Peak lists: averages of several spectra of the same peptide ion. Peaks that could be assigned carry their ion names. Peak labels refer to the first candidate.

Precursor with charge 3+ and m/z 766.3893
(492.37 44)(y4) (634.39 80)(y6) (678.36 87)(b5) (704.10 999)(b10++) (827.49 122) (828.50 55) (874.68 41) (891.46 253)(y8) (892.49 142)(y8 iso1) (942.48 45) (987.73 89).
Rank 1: [+144.1021]-DTSTEVK[+144.1021]ELDEQAAAVM[+15.9949]R [0.90]
Molecular formula: C89[13C]6H161N25[15N]2O36S
Order not shown by the fragments: D1-E5, V6-D10, E11-Q12, A15-R18

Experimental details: The sample under study is from Arabidopsis thaliana. For these spectra the fragmentation method was CID. Fragment m/z values are accurate only to about 0.5.